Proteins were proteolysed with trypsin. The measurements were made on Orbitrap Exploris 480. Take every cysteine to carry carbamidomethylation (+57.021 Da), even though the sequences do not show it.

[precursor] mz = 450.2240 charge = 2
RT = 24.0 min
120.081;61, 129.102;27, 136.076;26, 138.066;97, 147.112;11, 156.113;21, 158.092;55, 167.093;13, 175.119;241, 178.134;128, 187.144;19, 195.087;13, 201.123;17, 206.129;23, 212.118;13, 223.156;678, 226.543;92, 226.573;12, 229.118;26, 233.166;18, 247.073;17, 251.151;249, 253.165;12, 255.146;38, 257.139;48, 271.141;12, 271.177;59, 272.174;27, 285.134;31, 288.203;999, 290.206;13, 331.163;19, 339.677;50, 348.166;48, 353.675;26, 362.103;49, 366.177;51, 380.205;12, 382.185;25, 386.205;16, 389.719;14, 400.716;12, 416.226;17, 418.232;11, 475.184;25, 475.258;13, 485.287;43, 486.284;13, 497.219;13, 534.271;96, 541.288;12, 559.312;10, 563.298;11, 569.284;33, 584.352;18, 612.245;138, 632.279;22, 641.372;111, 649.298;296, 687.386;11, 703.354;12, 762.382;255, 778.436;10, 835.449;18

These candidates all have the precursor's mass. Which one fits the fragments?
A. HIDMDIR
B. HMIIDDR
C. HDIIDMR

Choice A, HIDMDIR.

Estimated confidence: 0.99
Identified fragments: y1-NH3 158.09, y1 175.12, int. ID-CO 201.12, a2 223.16, int. ID 229.12, int. DM 247.07, b2 251.15, y2-NH3 271.18, y2 288.20, b3-H2O 348.17, int. DMD 362.10, b3 366.18, y3-NH3 386.21, int. IDMD 475.18, b4 497.22, y4 534.27, b5 612.25, y5 649.30, y6 762.38
Further peaks fit a co-eluting peptide: HFLNGHGVNVPR (3+, m/z 449.57): y2 272.17, b2 285.13, y4 485.29, b5 569.28, y5 584.35, y6 641.37, y7 778.44, y8 835.45